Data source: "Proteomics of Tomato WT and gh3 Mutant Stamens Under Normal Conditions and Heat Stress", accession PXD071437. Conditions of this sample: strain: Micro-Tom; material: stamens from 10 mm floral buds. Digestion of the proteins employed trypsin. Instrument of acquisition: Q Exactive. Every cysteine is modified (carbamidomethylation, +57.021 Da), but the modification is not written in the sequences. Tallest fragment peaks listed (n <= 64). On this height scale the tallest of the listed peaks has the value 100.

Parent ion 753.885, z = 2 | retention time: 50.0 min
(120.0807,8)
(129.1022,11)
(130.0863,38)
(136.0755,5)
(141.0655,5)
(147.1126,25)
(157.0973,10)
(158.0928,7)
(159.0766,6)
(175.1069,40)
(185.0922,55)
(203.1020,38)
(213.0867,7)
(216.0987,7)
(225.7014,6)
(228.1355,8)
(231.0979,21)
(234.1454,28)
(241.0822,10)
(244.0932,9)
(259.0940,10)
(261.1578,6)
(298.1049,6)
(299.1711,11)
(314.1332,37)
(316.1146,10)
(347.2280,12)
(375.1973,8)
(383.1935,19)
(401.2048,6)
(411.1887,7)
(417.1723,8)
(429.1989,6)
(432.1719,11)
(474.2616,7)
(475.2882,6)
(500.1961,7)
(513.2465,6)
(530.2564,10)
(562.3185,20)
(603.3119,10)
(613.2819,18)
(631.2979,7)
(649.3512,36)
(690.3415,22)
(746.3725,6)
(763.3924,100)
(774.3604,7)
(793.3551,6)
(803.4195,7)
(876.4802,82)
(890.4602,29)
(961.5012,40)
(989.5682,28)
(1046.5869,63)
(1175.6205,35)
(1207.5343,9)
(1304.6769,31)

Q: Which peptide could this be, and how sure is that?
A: TTEEGLINSSQLSK (99%)

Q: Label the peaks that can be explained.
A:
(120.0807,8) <?>
(129.1022,11) <y1-H2O>
(130.0863,38) <y1-NH3>
(136.0755,5) <?>
(141.0655,5) <?>
(147.1126,25) <y1>
(157.0973,10) <?>
(158.0928,7) <?>
(159.0766,6) <?>
(175.1069,40) <a2>
(185.0922,55) <b2-H2O>
(203.1020,38) <b2>
(213.0867,7) <int(TE-H2O)>
(216.0987,7) <int(SQ)>
(225.7014,6) <?>
(228.1355,8) <int(IN)>
(231.0979,21) <int(TE)>
(234.1454,28) <y2>
(241.0822,10) <int(EE-H2O)>
(244.0932,9) <?>
(259.0940,10) <int(EE)>
(261.1578,6) <?>
(298.1049,6) <int(EEG-H2O)>
(299.1711,11) <?>
(314.1332,37) <b3-H2O>
(316.1146,10) <int(EEG)>
(347.2280,12) <y3>
(375.1973,8) <?>
(383.1935,19) <?>
(401.2048,6) <?>
(411.1887,7) <?>
(417.1723,8) <int(NSSQ)>
(429.1989,6) <int(EEGL)>
(432.1719,11) <?>
(474.2616,7) <?>
(475.2882,6) <y4>
(500.1961,7) <b5-H2O>
(513.2465,6) <?>
(530.2564,10) <?>
(562.3185,20) <y5>
(603.3119,10) <?>
(613.2819,18) <b6-H2O>
(631.2979,7) <b6>
(649.3512,36) <y6>
(690.3415,22) <?>
(746.3725,6) <y7-NH3>
(763.3924,100) <y7>
(774.3604,7) <?>
(793.3551,6) <?>
(803.4195,7) <?>
(876.4802,82) <y8>
(890.4602,29) <?>
(961.5012,40) <?>
(989.5682,28) <y9>
(1046.5869,63) <y10>
(1175.6205,35) <y11>
(1207.5343,9) <?>
(1304.6769,31) <y12>

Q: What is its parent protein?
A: MI domain-containing protein (LOC101258853, A0A3Q7G6Q9), residues 358 to 371.

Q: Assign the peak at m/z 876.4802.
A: The ion at m/z 876.4802 is y8, corresponding to the last 8 residues (INSSQLSK), charge 1+.

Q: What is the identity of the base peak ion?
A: It is y7 at m/z 763.3924: the last 7 residues (NSSQLSK), charge 1+.